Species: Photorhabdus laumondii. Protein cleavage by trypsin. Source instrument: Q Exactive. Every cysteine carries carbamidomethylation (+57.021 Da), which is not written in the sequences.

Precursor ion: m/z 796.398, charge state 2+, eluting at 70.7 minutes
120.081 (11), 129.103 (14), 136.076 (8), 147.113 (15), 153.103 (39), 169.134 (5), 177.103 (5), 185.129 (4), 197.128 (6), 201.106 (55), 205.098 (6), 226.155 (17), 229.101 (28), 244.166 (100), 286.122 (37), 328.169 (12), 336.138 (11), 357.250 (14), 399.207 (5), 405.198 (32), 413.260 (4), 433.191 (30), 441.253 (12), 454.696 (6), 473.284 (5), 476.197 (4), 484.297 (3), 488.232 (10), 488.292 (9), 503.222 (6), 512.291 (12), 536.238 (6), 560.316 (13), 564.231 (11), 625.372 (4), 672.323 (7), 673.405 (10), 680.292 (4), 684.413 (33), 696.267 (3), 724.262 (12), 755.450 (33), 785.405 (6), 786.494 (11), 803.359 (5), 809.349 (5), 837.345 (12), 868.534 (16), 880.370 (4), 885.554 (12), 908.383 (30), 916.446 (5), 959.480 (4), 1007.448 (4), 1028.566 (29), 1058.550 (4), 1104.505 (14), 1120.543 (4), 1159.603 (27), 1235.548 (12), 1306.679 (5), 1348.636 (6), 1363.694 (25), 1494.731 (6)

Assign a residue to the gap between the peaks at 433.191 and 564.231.
Gap 131.040: methionine (M), residue mass 131.040.

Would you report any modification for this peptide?
Nope.

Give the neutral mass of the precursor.
It is 1590.781 Da, since (m/z − 1.00728) × 2 gives that value.

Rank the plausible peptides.
PMGFMCIAPVMLPK, high

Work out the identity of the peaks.
m/z 244.166: y2
m/z 201.106: a2
m/z 286.122: b3
m/z 684.413: y6
m/z 755.450: y7
m/z 405.198: a4
m/z 433.191: b4
m/z 908.383: b8
m/z 1028.566: y9
m/z 229.101: b2
m/z 1159.603: y10
m/z 1363.694: y12
m/z 226.155: y2-H2O
m/z 868.534: y8
m/z 147.113: y1
m/z 357.250: y3
m/z 1104.505: b10
m/z 129.103: y1-H2O
m/z 724.262: b6
m/z 328.169: PVM internal
m/z 1235.548: b11
m/z 441.253: PVML internal
m/z 837.345: b7
m/z 564.231: b5
m/z 336.138: MGF internal
m/z 120.081: F immonium
m/z 488.292: y4
m/z 197.128: PV internal
m/z 1494.731: y13
m/z 205.098: GF internal
m/z 536.238: a5
m/z 1348.636: b12
m/z 809.349: a7
m/z 169.134: PV-CO internal
m/z 1306.679: y11
m/z 399.207: APVM internal
m/z 177.103: GF-CO internal
m/z 185.129: IA internal
m/z 476.197: MCIA internal
m/z 696.267: a6

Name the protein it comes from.
Glyoxalase (elbB, A0A6L9JIK9), residues 130 to 143.

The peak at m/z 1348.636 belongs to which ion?
m/z 1348.636 is assigned as b12, that is, the first 12 residues (PMGFMCIAPVML), charge 1+.